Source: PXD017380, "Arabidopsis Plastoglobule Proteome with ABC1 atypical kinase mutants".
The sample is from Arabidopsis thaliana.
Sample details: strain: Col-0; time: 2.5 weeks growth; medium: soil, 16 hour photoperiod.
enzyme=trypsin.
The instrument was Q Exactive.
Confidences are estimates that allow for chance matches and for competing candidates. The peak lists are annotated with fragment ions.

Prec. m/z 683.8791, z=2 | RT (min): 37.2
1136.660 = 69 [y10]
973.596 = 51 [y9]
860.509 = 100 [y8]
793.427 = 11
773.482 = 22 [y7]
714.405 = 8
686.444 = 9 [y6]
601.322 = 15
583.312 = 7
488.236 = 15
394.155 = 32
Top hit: TEYLSSAELLLK
Match confidence: 0.90
Chemical formula: C62H103N13O21
Mass error: +3.3 ppm
Share of listed intensity explained: 74%
Backbone bonds with an ion: 5 of 11
Residues the ladder does not order: T1-E2, A7-K12